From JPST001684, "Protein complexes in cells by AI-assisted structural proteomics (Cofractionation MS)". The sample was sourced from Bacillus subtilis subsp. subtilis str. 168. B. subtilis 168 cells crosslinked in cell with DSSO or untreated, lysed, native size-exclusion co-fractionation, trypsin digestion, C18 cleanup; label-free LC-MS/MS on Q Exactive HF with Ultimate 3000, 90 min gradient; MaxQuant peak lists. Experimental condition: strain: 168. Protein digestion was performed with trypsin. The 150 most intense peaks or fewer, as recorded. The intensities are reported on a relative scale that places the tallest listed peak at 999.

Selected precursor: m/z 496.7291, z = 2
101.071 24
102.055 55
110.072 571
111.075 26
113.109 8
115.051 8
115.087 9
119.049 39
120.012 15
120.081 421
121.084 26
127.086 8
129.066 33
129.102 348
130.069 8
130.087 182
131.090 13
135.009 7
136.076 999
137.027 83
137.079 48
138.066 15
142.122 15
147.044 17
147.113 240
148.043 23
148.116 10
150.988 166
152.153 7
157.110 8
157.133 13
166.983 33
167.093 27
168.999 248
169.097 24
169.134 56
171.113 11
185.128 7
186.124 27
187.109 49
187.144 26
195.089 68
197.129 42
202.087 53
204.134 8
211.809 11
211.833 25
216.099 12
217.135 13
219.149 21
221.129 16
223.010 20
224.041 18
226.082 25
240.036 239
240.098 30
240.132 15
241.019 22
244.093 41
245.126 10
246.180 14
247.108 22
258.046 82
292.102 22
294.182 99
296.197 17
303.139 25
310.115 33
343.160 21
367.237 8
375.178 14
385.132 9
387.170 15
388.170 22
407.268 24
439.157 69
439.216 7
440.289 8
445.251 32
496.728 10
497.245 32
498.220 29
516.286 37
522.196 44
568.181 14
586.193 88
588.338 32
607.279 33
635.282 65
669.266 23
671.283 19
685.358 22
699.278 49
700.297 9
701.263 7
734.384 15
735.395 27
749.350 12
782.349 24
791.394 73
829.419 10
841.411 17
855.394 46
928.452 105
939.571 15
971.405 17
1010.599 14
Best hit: HGDEM(ox)LFK
Confidence: 0.99
Could also be: -
Modifications: oxidation on M5 | Cleavages seen: 7 of 7 | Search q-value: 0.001 | Protein match: Aminodeoxychorismate synthase component 1 (pabB, P28820) | Measured neutral mass: 991.444 Da | Residues the ladder does not order: none
Assignments: 102.055 is imm. E, 110.072 is imm. H, 111.075 is imm. H isotope, 120.081 is imm. F, 121.084 is imm. F isotope, 129.102 is y1-H2O, 130.087 is y1-NH3, 131.090 is y1-NH3 isotope, 147.113 is y1, 148.116 is y1 isotope, 167.093 is a2, 195.089 is b2, 292.102 is b3-H2O, 294.182 is y2, 310.115 is b3, 407.268 is y3, 439.157 is b4, 496.728 is precursor^2+, 522.196 is b5-CH4SO, 568.181 is b5-H2O, 586.193 is b5, 635.282 is b6-CH4SO, 671.283 is a6, 699.278 is b6, 782.349 is b7-CH4SO, 791.394 is y7-CH4SO, 855.394 is y7